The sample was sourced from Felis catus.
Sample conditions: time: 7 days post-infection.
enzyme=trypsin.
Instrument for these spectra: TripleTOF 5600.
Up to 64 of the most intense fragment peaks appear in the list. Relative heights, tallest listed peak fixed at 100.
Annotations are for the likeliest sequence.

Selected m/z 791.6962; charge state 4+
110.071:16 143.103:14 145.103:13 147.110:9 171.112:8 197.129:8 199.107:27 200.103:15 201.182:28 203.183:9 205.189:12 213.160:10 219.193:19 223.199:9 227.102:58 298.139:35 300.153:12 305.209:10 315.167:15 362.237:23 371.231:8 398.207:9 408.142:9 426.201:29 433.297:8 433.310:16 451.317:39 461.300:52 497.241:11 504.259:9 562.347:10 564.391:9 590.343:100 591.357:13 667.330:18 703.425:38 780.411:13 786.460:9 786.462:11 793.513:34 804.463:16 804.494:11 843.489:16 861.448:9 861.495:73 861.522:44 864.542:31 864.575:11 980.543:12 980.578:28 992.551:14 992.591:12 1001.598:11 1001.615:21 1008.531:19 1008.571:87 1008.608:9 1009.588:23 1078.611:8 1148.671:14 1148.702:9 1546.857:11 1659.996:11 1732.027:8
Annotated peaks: 451.317 -> y1+, 564.391 -> y2+, 793.513 -> y5+, 864.542 -> y6+, 1001.598 -> y7+, 1148.671 -> y8+, 1659.996 -> y13+, 1078.611 -> y18++, 362.237 -> b1+, 461.300 -> b2+, 590.343 -> b3+, 703.425 -> b4+, 804.463 -> b5+, 861.495 -> b6+, 1008.571 -> b7+, 786.462 -> b5-H2O+, 843.489 -> b6-H2O+, 433.310 -> a2+, 562.347 -> a3+, 171.112 -> internal LG, 199.107 -> internal PE-CO, 200.103 -> internal AQ, 227.102 -> internal PE, 298.139 -> internal PEA, 300.153 -> internal GLE, 110.071 -> H immonium
Candidate peptides:
  (itraq8)-GVEITGFPEAQALGLEVFHAGTALK(itraq8), 0.99
Elemental formula: C131[13C]14H231N35[15N]2O41; Intensity explained: 59%; Cleavages seen: 14 of 24; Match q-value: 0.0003; From protein: Trifunctional purine biosynthetic protein adenosine-3 (GART, A0ABI7YY15); Taxon: Felis catus; Stretches of unproven order: P8-A12, L13-V17, G21-A23